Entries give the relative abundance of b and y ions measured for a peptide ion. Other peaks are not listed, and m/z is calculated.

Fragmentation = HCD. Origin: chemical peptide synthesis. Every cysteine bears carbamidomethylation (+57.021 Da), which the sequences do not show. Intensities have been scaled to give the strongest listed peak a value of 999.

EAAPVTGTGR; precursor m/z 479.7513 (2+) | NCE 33
175.119|40(y1) 201.087|260(b2) 232.140|20(y2)
272.124|30(b3) 333.188|20(y3) 344.193|450(y7 2+)
379.711|30(y8 2+) 390.210|240(y4) 491.257|999(y5)
590.326|340(y6) 687.378|879(y7) 758.416|140(y8)
829.453|20(y9)

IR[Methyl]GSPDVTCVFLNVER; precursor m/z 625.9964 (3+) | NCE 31
175.119|100(y1) 304.162|60(y2) 320.674|50(b6 2+)
370.208|170(b7 2+) 389.216|20(y6 2+) 403.230|70(y3)
420.732|140(b8 2+) 428.262|30(b4) 500.748|70(b9 2+)
517.273|370(y4) 518.766|20(y8 2+) 550.282|30(b10 2+)
623.816|20(b11 2+) 630.357|460(y5) 640.341|599(b6)
739.410|330(b7) 777.425|999(y6) 840.457|170(b8)
876.494|380(y7) 1000.488|150(b9) 1036.524|260(y8)
1099.556|90(b10) 1137.572|70(y9) 1246.625|20(b11)

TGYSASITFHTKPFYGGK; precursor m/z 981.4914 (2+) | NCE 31
159.076|70(b2) 204.134|90(y2) 261.156|280(y3)
322.140|140(b3) 409.172|130(b4) 424.219|300(y4)
480.209|60(b5) 571.287|80(y5) 668.340|999(y6)
741.891|260(y13 2+) 777.409|160(y14 2+) 796.435|250(y7)
820.925|160(y15 2+) 897.483|300(y8) 902.457|130(y16 2+)
908.439|60(b17 2+) 930.968|70(y17 2+) 1034.542|440(y9)
1065.500|190(b10) 1166.548|110(b11) 1181.610|330(y10)
1282.658|569(y11) 1294.643|200(b12) 1395.742|170(y12)
1482.774|210(y13) 1538.764|60(b14) 1553.811|80(y14)
1640.843|140(y15) 1701.827|110(b15)

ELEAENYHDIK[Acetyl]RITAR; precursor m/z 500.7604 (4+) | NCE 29
175.119|30(y1) 243.134|50(b2) 308.698|10(y5 2+)
347.204|10(y3) 384.560|90(y9 3+) 393.751|30(y6 2+)
438.914|100(y10 3+) 450.293|180(y7 2+) 460.288|20(y4)
476.928|350(y11 3+) 507.806|240(y8 2+) 519.943|340(y12 3+)
543.622|999(y13 3+) 576.336|460(y9 2+) 586.636|370(y14 3+)
624.331|20(y15 3+) 657.867|220(y10 2+) 714.889|280(y11 2+)
779.410|130(y12 2+) 814.929|50(y13 2+) 879.450|10(y14 2+)

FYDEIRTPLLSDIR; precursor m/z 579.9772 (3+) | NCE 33
175.119|70(y1) 288.203|869(y2) 311.139|60(b2)
403.230|20(y3) 426.166|30(b3) 463.224|10(b7 2+)
490.262|70(y4) 535.819|30(y9 2+) 592.362|190(y10 2+)
603.346|90(y5) 656.883|210(y11 2+) 714.396|999(y12 2+)
716.430|30(y6) 795.928|400(y13 2+) 813.483|60(y7)
914.531|30(y8) 925.441|20(b7) 1135.578|20(b9)

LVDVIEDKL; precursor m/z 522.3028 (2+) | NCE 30
132.102|80(y1) 213.160|450(b2) 260.197|140(y2)
328.187|420(b3) 375.224|170(y3) 427.255|80(b4)
504.266|180(y4) 540.339|10(b5) 617.350|290(y5)
716.419|140(y6) 831.446|999(y7) 930.514|170(y8)